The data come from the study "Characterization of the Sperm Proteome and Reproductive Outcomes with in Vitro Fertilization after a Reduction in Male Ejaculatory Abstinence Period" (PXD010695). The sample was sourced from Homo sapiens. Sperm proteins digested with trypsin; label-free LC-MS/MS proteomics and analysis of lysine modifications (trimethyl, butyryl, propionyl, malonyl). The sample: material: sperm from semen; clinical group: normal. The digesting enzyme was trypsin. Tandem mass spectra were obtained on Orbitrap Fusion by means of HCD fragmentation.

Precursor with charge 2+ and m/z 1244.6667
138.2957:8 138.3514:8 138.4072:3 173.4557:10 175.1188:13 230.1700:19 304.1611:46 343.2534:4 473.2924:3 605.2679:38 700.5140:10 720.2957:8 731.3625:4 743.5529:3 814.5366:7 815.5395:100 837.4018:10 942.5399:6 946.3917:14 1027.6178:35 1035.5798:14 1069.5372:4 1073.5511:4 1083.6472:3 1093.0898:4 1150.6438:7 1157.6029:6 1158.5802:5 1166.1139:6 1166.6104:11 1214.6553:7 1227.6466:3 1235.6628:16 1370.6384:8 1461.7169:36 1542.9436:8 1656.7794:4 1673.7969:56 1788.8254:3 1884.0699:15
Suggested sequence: [TMT6plex]-IK[TMT6plex]DPDASK[TMT6plex]PEDWDER
Probability correct: 99%
Intensity explained: 84%
Cleavages seen: 10 of 14
From protein: Calreticulin (CALR, P27797)
Protein positions: 208-222
Residues the ladder does not order: P4-D5, A6-K8, P9-E10
Annotation:
138.2957 8 n/a
138.3514 8 n/a
138.4072 3 n/a
173.4557 10 n/a
175.1188 13 y1+
230.1700 19 cleaved tag
304.1611 46 y2+
343.2534 4 b1+
473.2924 3 K[TMT6plex]D internal
605.2679 38 y4+
700.5140 10 b2+
720.2957 8 y5+
731.3625 4 y10++
743.5529 3 n/a
814.5366 7 n/a
815.5395 100 b3+
837.4018 10 y12++
942.5399 6 b11++
946.3917 14 y7+
1027.6178 35 b5+
1035.5798 14 b12++
1069.5372 4 n/a
1073.5511 4 y14++
1083.6472 3 n/a
1093.0898 4 b13++
1150.6438 7 n/a
1157.6029 6 b14++
1158.5802 5 n/a
1166.1139 6 n/a
1166.6104 11 n/a
1214.6553 7 n/a
1227.6466 3 n/a
1235.6628 16 prec-H2O++
1370.6384 8 n/a
1461.7169 36 y10+
1542.9436 8 b8+
1656.7794 4 y12-NH3+
1673.7969 56 y12+
1788.8254 3 y13+
1884.0699 15 b11+